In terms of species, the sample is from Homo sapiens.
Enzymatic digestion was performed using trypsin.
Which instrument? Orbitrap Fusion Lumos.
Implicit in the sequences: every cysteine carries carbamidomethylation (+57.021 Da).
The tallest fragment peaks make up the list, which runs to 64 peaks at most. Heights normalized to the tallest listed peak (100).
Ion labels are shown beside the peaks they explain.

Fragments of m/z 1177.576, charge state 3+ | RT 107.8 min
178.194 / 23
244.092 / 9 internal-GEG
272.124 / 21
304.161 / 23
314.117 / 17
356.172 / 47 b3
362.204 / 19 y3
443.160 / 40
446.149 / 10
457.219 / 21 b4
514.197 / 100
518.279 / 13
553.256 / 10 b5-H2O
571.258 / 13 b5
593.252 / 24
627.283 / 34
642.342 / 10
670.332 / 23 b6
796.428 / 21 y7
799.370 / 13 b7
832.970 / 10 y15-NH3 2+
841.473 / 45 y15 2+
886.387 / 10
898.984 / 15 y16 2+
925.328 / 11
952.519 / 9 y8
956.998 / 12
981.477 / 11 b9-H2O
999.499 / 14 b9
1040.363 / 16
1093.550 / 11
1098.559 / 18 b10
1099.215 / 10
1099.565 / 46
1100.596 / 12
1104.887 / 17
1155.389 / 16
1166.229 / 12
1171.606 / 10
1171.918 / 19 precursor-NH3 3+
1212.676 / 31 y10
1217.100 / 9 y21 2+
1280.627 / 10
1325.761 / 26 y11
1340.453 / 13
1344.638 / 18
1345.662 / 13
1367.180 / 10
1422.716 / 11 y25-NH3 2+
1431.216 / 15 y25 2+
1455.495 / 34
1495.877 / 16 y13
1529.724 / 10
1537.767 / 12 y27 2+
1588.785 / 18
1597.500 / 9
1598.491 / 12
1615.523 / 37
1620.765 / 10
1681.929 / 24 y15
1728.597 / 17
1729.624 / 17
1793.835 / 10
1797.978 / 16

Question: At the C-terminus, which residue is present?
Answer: It is lysine (K).

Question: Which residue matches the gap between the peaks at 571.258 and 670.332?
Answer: Difference 99.074, in line with valine (V) (residue mass 99.068).

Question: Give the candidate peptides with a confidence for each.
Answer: FAHTNVESLVNEYDDN[+0.9840]GEGIILFRPSHLTNK
Conf.: 99%
Could also be: -

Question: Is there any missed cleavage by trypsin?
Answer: Missed sites: 0.